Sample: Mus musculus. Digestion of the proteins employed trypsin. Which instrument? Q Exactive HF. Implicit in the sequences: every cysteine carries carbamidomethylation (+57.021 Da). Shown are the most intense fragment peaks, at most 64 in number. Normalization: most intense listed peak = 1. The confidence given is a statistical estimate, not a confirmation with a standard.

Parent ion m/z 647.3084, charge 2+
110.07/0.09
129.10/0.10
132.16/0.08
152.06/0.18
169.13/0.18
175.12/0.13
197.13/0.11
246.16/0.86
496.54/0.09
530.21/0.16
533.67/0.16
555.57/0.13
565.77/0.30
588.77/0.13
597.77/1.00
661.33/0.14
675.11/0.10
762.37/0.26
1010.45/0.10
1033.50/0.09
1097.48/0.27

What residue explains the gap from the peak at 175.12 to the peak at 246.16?
The residue mass of alanine (A) is 71.04, which matches the gap of 71.04.

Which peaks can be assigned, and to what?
{"597.77": "y12++", "246.16": "y2", "565.77": "y12-CH4SO++", "1097.48": "y11", "762.37": "y8", "169.13": "a2", "661.33": "y7", "175.12": "y1", "588.77": "y12-H2O++", "197.13": "b2", "1010.45": "y10"}

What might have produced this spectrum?
VPSTM(+15.99)TGSGVDAR [99%]

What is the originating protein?
Autophagy-related protein 9A (Atg9a, Q68FE2), residues 668 to 680.

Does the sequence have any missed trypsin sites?
No missed sites.

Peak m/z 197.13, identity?
The peak at m/z 197.13 comes from b2, that is, the first 2 residues (VP), charge 1+.